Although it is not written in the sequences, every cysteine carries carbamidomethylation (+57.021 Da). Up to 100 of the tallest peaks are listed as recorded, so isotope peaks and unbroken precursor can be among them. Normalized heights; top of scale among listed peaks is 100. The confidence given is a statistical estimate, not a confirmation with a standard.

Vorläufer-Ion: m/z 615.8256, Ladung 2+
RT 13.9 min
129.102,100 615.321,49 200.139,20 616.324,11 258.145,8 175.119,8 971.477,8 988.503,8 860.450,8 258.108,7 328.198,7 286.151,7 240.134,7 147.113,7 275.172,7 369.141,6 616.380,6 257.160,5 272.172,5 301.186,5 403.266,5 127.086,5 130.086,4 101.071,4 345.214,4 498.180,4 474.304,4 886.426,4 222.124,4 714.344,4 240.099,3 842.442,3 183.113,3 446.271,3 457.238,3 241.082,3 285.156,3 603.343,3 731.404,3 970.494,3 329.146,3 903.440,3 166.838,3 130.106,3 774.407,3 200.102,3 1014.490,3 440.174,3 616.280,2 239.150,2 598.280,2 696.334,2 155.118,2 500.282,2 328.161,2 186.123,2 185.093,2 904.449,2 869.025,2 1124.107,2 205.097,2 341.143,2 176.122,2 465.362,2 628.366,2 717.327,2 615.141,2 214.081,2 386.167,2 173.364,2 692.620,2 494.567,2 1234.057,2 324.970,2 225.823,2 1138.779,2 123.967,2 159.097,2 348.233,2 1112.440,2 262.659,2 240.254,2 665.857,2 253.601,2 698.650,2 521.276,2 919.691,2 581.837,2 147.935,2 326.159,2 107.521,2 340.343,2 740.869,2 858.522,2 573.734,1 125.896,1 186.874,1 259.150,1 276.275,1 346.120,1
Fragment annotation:
101.071: Q immonium
129.102: y1-H2O
130.086: y1-NH3
130.106: y1-H2O iso1
147.113: y1
257.160: y2-H2O
258.145: y2-NH3
259.150: y2-NH3 iso1
275.172: y2
403.266: y3
474.304: y4
603.343: y5
731.404: y6
842.442: y7-H2O
860.450: y7
970.494: y8-H2O
971.477: y8-NH3
988.503: y8
Peptide: [Carbamyl]-AKQEQEAKQK
Match confidence: 99%
Mods: carbamylation on the N-terminus; Formula: C50H87N17O19; Intensity explained: 38%; Taxon: Homo sapiens; Stretches of unproven order: A1-K2

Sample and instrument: Sampled organism(s): Homo sapiens. Sample details: clinical group: histologically normal; time: adult; material: CD4+ T cells; extract: SDS-PAGE gel protein fractionation; method: gel fractionation, LTQ Orbitrap Velos; fraction: 16. The sample was digested using trypsin. Peptides were fragmented with HCD.